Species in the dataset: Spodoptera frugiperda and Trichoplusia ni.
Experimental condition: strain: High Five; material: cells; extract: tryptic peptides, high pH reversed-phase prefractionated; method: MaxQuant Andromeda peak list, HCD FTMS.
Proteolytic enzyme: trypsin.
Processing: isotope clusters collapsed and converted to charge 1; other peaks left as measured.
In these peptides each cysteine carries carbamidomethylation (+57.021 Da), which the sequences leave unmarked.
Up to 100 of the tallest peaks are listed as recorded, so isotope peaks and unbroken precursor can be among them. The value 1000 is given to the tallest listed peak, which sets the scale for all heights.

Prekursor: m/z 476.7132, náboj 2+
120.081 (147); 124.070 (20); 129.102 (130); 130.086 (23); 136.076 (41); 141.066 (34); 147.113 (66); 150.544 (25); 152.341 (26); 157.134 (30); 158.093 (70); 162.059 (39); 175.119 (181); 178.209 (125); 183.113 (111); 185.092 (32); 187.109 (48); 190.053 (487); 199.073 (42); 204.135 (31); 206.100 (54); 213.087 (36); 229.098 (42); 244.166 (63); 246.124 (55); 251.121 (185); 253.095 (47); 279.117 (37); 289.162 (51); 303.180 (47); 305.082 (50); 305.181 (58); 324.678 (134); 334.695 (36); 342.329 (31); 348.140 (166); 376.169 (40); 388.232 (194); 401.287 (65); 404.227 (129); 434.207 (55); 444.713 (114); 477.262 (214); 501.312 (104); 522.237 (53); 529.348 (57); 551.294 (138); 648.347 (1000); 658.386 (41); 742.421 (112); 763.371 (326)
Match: [+42.0106]-M[+15.9949]DPFTQR
Posterior probability: 0.99
Modified residues: acetylation on the N-terminus and oxidation on M1; Calculated mass: 951.4120 Da; Share of listed intensity explained: 54%; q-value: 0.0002; Measured neutral mass: 951.412 Da
Interpreted peaks: 120.081 is F immonium, 158.093 is y1-NH3, 162.059 is a1, 175.119 is y1, 185.092 is DP-CO internal, 190.053 is b1, 213.087 is DP internal, 303.180 is y2, 305.082 is b2, 324.678 is y5 2+, 404.227 is y3, 444.713 is prec-CH4SO 2+, 551.294 is y4, 648.347 is y5, 763.371 is y6